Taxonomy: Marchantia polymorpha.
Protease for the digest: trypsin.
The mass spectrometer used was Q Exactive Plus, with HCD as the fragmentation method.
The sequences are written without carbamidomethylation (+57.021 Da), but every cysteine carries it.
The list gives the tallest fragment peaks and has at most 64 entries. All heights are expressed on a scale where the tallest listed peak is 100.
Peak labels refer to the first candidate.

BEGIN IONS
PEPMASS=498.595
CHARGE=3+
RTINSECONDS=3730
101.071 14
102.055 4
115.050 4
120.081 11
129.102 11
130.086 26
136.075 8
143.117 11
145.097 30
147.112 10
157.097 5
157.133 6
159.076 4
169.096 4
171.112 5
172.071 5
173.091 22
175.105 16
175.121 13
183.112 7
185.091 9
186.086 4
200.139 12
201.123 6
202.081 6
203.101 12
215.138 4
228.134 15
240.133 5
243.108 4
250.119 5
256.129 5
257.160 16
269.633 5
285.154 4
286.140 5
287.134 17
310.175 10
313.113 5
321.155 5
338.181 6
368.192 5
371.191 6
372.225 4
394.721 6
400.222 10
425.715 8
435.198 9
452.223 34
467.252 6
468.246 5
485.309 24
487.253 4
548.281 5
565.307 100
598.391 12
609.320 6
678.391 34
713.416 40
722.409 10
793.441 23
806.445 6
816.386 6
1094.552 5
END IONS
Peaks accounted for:
175.12: y(1) +R
338.18: y(2) +Y
452.22: y(3) +N
565.31: y(4) +I
678.39: y(5) +I
806.45: y(6) +Q
1094.55: y(9) +SSN
173.09: b(2) +TA
287.13: b(3) +N
400.22: b(4) +L
487.25: b(5) +S
816.39: b(8) +SNQ
321.16: y(2)-NH3
435.20: y(3)-NH3
548.28: y(4)-NH3
145.10: a(2)
372.23: a(4)
183.11: internal LS-H2O
186.09: internal AN
200.14: internal NL-CO
201.12: internal LS
202.08: internal SN
228.13: internal NL
243.11: internal NQ
101.07: Imm-Q
136.08: Imm-Y
Possible identities:
* TANLSSNQIINYR, very high
Mods: none | Molecular formula: C63H104N20O22 | Calculated mass: 1492.7634 Da | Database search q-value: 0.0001 | Taxon: Marchantia polymorpha | Residues whose order the peaks leave open: T1-A2, S6-N7